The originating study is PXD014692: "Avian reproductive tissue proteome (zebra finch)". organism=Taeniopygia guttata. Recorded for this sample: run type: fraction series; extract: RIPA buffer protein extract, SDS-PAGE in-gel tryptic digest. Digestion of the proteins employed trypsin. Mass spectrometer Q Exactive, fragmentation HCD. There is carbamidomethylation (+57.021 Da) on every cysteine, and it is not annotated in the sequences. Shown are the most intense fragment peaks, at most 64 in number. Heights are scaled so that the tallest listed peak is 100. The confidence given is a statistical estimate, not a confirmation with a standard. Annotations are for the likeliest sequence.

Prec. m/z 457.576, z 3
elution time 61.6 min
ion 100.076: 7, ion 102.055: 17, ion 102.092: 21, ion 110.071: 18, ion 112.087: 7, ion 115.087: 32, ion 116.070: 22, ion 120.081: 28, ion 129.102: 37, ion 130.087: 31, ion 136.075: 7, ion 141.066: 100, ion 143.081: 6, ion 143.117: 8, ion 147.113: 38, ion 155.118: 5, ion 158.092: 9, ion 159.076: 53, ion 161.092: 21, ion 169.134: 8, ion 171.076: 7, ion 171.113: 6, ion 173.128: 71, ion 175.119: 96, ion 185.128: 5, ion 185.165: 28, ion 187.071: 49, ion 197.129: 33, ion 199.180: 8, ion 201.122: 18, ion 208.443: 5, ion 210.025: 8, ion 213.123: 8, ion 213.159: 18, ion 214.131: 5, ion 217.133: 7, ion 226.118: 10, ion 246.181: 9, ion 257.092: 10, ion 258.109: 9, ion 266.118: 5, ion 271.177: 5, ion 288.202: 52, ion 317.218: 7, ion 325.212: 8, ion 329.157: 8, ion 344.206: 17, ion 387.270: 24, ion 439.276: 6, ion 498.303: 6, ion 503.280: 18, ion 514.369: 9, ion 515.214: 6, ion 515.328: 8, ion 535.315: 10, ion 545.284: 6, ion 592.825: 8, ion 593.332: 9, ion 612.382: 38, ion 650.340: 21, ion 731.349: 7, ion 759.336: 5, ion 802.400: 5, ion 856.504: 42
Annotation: y1 +R = 175.12, y2 +I = 288.20, y3 +V = 387.27, y4 +Q = 515.33, y5 +P = 612.38, y7 +PF = 856.50, y9^2 +GR = 535.32, y10^2 +D = 592.83, y11^2 +D = 650.34, b2 +AD = 187.07, b5 +DGR = 515.21, b7 +PF = 759.34, y1-NH3 = 158.09, y2-NH3 = 271.18, y4-NH3 = 498.30, a2 = 159.08, a7 = 731.35, int(DGR) = 329.16, imm. R-NH3 = 112.09, imm. F = 120.08, y10^2 isotope = 593.33
Proposed sequence: ADDGRPFPQVIR [0.99]
Mods: none; Elemental formula: C60H95N19O18; Theoretical neutral mass: 1369.7102 Da; Backbone bonds with an ion: 9 of 11; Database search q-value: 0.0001; Stretches of unproven order: G4-R5, P6-F7